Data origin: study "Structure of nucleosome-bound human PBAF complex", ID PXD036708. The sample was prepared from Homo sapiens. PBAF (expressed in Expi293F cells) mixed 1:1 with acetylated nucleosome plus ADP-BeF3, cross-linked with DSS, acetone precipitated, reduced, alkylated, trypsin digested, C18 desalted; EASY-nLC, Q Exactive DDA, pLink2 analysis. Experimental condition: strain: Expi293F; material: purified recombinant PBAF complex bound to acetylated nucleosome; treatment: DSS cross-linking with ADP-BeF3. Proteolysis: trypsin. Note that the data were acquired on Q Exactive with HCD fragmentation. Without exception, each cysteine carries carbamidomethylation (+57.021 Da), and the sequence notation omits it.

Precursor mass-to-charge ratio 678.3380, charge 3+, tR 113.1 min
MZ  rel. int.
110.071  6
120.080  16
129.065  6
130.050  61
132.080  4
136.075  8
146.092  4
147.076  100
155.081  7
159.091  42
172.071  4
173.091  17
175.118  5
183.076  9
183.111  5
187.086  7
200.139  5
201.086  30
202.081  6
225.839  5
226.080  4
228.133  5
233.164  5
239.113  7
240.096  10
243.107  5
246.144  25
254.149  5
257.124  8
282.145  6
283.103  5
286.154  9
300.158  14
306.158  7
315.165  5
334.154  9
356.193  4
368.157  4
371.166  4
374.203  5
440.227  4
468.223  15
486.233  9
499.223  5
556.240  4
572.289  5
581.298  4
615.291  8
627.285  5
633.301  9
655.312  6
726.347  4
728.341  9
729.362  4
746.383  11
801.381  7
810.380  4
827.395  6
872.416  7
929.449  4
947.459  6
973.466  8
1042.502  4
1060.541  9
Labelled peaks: 147.08 (y1 +Q) | 246.14 (y2 +V) | 374.20 (y3 +Q) | 801.38 (y7) | 872.42 (y8 +A) | 973.47 (y9 +T) | 201.09 (b2 +EA) | 300.16 (b3 +V) | 486.23 (b4 +W) | 633.30 (b5 +F) | 746.38 (b6 +L) | 947.46 (b8 +SN) | 1060.54 (b9 +I) | 129.07 (y1-H2O) | 130.05 (y1-NH3) | 228.13 (y2-H2O) | 356.19 (y3-H2O) | 183.08 (b2-H2O) | 282.15 (b3-H2O) | 468.22 (b4-H2O) | 615.29 (b5-H2O) | 929.45 (b8-H2O) | 173.09 (a2) | 172.07 (int. GN) | 202.08 (int. SN) | 243.11 (int. NQ) | 257.12 (int. QQ) | 286.15 (int. VW) | 306.16 (int. WF-CO) | 315.17 (int. LSN) | 334.15 (int. WF) | 371.17 (int. NQQ) | 499.22 (int. NQQQ) | 120.08 (imm(F)) | 159.09 (imm(W))
Peptide call: EAVWFLSNITAGNQQQVQ
Confidence in the match: 99%
Formula: C90H137N25O29 | Explained intensity: 76% | Peptide ends: one end was not made by the enzyme | Order not fixed by the main ion series: E1-A2, S7-N8, G12-Q15